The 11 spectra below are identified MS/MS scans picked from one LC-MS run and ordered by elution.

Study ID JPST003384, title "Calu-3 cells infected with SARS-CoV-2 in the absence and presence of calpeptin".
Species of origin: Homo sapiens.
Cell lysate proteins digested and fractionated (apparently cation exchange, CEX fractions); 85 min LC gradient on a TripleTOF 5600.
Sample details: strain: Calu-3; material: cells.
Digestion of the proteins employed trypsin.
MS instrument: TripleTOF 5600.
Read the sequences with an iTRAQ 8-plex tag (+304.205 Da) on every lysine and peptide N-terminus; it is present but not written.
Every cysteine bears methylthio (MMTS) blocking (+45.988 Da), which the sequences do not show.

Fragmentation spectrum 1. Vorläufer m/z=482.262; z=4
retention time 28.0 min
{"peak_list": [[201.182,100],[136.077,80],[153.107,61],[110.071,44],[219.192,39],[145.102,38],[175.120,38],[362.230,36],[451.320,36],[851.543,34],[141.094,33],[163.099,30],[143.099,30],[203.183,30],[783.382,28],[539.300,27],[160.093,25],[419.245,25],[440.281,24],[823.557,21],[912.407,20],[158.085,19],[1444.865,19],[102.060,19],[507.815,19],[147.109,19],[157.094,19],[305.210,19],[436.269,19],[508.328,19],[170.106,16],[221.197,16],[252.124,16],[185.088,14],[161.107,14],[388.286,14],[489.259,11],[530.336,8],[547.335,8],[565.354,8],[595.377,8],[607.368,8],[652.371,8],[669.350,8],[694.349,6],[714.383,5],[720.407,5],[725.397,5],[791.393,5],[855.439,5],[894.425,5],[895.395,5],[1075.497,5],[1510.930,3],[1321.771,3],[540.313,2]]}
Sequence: NKYEDEINHR [firm]
Neutral mass: 1925.019 Da
Order not shown by the fragments: N1-K2, D5-E6, I7-H9
Assigned peaks: 110.07 = H immonium | 136.08 = Y immonium | 175.12 = y1 | 507.82 = b3++ | 539.30 = y4 | 783.38 = y6 | 823.56 = a2 | 851.54 = b2 | 895.40 = y7-NH3 | 912.41 = y7 | 1075.50 = y8

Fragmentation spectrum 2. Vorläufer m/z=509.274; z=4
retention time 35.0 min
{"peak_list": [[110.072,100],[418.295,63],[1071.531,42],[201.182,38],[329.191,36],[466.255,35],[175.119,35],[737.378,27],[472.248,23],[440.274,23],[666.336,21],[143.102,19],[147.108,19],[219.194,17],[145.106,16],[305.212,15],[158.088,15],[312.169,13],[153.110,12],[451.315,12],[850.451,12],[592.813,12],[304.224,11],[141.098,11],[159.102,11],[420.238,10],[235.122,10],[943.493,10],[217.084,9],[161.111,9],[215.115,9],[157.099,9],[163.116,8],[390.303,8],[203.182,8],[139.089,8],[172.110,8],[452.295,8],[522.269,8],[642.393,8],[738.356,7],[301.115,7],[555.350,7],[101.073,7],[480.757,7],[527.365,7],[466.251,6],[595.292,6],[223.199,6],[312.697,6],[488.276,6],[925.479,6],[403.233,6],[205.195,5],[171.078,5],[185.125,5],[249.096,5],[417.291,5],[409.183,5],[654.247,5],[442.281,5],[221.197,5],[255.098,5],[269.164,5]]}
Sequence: LHSEGDQLLAAEHPGR [firm]
Neutral mass: 2033.067 Da
Order not shown by the fragments: E4-D6, P14-G15
Assigned peaks: 110.07 = H immonium | 175.12 = y1 | 215.12 = y2-NH3 | 217.08 = SE internal | 301.12 = GDQ internal | 305.21 = whole tag | 312.17 = y3-NH3 | 312.70 = b3-H2O++ | 329.19 = y3 | 390.30 = a1 | 409.18 = AAEH internal | 418.30 = b1 | 466.25 = y4 | 472.25 = b6++ | 527.37 = a2 | 555.35 = b2 | 592.81 = b8++ | 595.29 = y5 | 642.39 = b3 | 666.34 = y6 | 737.38 = y7 | 850.45 = y8 | 925.48 = b6-H2O | 943.49 = b6 | 1071.53 = b7

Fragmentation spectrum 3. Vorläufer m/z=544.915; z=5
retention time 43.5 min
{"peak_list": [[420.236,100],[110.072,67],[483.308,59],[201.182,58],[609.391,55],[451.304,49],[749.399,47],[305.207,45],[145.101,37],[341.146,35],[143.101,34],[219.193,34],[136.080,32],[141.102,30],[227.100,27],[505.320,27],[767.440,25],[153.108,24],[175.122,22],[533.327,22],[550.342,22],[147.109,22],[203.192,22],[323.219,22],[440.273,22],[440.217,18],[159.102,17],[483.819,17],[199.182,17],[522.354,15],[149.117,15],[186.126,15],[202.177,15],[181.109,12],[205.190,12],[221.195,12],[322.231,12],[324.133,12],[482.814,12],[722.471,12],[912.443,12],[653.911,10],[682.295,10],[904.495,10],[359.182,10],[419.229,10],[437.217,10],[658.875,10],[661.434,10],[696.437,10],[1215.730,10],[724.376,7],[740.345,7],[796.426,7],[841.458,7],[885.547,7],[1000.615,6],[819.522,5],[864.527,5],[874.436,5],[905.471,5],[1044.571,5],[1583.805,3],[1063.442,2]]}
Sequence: DLKPENVLLDAHMNAK [good]
Neutral mass: 2719.539 Da
Order not shown by the fragments: P4-V7, L8-A11, M13-N14, A15-K16
Assigned peaks: 110.07 = H immonium | 341.15 = PEN internal | 420.24 = b1 | 483.31 = b3++ | 505.32 = a2 | 522.35 = y2 | 533.33 = b2 | 658.88 = y9++ | 767.44 = y4 | 864.53 = b10-H2O++ | 904.50 = y5

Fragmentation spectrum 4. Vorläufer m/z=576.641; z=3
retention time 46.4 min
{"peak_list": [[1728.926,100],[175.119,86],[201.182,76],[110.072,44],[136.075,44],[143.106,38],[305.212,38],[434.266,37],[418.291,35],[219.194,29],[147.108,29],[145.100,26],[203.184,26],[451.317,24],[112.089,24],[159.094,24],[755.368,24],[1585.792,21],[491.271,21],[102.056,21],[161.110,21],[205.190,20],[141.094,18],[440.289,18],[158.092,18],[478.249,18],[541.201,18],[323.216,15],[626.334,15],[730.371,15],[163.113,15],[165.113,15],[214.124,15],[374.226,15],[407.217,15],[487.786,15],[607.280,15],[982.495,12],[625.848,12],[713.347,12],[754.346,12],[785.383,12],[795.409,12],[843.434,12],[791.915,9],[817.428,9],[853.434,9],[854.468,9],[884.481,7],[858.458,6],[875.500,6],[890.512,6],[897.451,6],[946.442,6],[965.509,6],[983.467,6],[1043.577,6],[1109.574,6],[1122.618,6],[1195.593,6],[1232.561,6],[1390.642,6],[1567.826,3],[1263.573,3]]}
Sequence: EGVREVFEMATR [firm]
Neutral mass: 1726.901 Da
Order not shown by the fragments: V3-E5, M9-T11
Assigned peaks: 102.06 = E immonium | 112.09 = R-NH3 immonium | 158.09 = y1-NH3 | 175.12 = y1 | 305.21 = whole tag | 434.27 = b1 | 478.25 = y4 | 487.79 = b6++ | 491.27 = b2 | 607.28 = y5 | 625.85 = b8++ | 754.35 = y6 | 853.43 = y7 | 858.46 = b5-NH3 | 875.50 = b5

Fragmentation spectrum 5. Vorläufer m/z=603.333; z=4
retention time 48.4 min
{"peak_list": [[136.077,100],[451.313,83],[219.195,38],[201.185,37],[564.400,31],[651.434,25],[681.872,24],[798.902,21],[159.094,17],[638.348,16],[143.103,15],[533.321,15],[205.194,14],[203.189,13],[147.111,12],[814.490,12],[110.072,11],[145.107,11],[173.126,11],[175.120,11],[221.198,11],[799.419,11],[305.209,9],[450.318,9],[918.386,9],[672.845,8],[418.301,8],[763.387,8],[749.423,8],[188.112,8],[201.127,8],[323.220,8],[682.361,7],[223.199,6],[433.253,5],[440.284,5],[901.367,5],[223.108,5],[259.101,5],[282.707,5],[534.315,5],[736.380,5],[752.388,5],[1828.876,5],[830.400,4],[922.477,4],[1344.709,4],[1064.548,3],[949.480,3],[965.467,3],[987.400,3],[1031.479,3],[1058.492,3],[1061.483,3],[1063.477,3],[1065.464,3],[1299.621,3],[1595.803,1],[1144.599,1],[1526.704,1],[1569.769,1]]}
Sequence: IDTRNELESYAYSLK [firm]
Neutral mass: 2409.303 Da
Order not shown by the fragments: T3-E8
Assigned peaks: 136.08 = Y immonium | 282.71 = y2++ | 305.21 = whole tag | 418.30 = b1 | 451.31 = y1 | 533.32 = b2 | 564.40 = y2 | 638.35 = b8++ | 651.43 = y3 | 672.85 = b9-H2O++ | 681.87 = b9++ | 763.39 = b10++ | 798.90 = b11++ | 814.49 = y4 | 1344.71 = b9-H2O | 1828.88 = b13-H2O

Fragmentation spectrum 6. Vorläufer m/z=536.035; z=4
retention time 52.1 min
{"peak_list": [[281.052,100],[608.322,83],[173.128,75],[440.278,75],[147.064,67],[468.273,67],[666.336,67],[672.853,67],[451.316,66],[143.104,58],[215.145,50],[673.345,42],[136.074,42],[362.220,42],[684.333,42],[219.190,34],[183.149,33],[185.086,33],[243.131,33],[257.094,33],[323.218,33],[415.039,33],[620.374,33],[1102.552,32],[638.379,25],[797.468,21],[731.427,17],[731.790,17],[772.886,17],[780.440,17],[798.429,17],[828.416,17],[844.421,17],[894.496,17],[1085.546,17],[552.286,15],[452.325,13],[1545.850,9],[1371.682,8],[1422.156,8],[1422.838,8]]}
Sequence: YESLELCRPVLQQGR [good]
Neutral mass: 2140.111 Da
Order not shown by the fragments: E2-E5, C7-R8, P9-R15
Assigned peaks: 136.07 = Y immonium | 440.28 = a1 | 468.27 = b1 | 608.32 = y10++ | 666.34 = b3-H2O | 780.44 = y7-NH3 | 797.47 = y7 | 828.42 = y14-H2O++ | 1102.55 = y9

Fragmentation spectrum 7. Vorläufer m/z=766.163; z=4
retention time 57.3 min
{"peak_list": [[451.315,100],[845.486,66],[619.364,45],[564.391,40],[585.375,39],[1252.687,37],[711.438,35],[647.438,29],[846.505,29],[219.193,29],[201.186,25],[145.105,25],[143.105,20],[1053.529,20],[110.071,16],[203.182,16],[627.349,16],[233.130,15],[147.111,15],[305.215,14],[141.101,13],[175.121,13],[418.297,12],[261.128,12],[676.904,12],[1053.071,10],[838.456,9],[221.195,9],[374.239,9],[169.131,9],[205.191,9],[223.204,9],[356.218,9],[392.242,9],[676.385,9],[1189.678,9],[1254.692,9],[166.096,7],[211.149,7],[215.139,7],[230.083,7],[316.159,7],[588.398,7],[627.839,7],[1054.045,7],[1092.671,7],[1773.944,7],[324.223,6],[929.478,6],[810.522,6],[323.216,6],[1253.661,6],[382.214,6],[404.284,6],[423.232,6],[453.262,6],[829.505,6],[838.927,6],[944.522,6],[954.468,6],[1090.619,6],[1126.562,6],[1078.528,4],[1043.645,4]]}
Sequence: SINPLGGFVHYGEVTNDFVM[+15.9949]LK [good]
Neutral mass: 3060.623 Da
Order not shown by the fragments: I2-N3, P4-L5, G6-F8, H10-E13, V14-F18
Assigned peaks: 110.07 = H immonium | 324.22 = y3-CH4SO++ | 356.22 = y3++ | 392.24 = b1 | 451.32 = y1 | 564.39 = y2 | 619.36 = b3 | 647.44 = y3-CH4SO | 711.44 = y3 | 810.52 = y4 | 829.51 = b5 | 838.46 = b13++ | 929.48 = b15-H2O++ | 1090.62 = b8 | 1126.56 = b18++ | 1189.68 = b9

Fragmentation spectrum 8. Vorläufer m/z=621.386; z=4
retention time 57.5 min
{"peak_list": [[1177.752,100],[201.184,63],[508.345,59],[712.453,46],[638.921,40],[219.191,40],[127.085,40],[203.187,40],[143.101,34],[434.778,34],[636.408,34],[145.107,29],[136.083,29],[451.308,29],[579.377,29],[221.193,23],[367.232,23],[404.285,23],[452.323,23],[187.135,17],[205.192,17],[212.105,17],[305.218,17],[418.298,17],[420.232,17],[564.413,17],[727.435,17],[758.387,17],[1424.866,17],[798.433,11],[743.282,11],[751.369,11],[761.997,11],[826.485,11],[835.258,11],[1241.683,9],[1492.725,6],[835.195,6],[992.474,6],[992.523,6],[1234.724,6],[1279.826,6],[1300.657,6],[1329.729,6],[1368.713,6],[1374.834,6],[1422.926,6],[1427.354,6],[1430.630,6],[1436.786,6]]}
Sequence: MKPLVVFVLGGPGAGK [firm]
Neutral mass: 2481.515 Da
Order not shown by the fragments: M1-K2, P3-V5, L9-G11, G15-K16
Assigned peaks: 212.11 = GGP internal | 367.23 = y5++ | 434.78 = b2++ | 508.35 = y2 | 579.38 = y3 | 636.41 = y4 | 638.92 = b6++ | 712.45 = b7++ | 762.00 = b8++ | 1177.75 = b5

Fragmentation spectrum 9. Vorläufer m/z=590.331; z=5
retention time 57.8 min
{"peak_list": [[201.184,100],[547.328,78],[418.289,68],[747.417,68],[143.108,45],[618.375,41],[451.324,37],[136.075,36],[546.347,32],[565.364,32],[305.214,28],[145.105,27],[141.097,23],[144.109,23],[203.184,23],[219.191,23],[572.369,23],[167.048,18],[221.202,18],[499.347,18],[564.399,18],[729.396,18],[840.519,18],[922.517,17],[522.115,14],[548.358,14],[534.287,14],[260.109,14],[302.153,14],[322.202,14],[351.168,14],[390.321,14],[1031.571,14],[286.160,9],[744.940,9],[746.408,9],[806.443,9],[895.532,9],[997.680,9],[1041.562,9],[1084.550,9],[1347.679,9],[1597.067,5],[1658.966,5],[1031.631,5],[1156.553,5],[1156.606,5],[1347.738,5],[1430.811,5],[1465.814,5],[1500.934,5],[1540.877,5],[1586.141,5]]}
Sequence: LEAELGNMQGLVEDFKNK [good]
Neutral mass: 2946.619 Da
Order not shown by the fragments: E2-A3, L5-N7, M8-G10, L11-F15
Assigned peaks: 305.21 = whole tag | 418.29 = b1 | 451.32 = y1 | 565.36 = y2 | 618.38 = b3 | 729.40 = b4-H2O | 747.42 = b4 | 997.68 = y3 | 1031.57 = b7 | 1347.68 = b10

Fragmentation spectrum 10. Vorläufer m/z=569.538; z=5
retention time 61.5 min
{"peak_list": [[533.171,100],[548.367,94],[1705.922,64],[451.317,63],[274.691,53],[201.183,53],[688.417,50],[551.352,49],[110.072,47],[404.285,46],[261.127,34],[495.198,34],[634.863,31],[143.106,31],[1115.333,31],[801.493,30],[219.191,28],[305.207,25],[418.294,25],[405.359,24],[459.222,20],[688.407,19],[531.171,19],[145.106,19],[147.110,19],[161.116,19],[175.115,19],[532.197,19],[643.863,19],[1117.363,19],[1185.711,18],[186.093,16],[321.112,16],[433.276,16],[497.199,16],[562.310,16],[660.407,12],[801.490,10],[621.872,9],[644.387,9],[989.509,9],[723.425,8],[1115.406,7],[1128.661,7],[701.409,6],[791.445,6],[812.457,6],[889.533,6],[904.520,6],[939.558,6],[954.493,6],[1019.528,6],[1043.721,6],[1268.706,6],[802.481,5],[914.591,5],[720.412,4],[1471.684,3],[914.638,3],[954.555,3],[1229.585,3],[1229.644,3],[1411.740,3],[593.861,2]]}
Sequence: VFHLLGVDTLVVTNAAGGLNPK [good]
Neutral mass: 2842.654 Da
Order not shown by the fragments: G6-D8, L10-A16, G17-N20
Assigned peaks: 110.07 = H immonium | 274.69 = y2++ | 404.29 = b1 | 451.32 = y1 | 548.37 = y2 | 551.35 = b2 | 634.86 = b9-H2O++ | 643.86 = b9++ | 660.41 = a3 | 688.41 = b3 | 801.49 = b4 | 889.53 = y6 | 914.59 = b5 | 1185.71 = b8 | 1268.71 = b9-H2O

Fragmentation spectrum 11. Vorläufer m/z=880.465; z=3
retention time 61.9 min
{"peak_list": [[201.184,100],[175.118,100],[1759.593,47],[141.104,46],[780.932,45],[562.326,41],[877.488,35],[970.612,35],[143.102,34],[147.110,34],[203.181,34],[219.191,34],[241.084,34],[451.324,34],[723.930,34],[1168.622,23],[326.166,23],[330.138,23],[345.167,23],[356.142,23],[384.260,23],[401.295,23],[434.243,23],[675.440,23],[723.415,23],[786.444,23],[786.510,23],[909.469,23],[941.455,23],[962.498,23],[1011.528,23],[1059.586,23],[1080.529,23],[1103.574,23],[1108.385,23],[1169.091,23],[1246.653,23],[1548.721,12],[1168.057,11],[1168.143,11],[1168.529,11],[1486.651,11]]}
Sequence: EQLMASDDFGRDLASVQALLR [good]
Neutral mass: 2638.373 Da
Order not shown by the fragments: Q2-A5, S6-D7, F9-D12, L13-L20
Assigned peaks: 175.12 = y1 | 384.26 = y3-NH3 | 723.42 = y13++ | 780.93 = y14++ | 877.49 = b5 | 970.61 = y9 | 1103.57 = y20++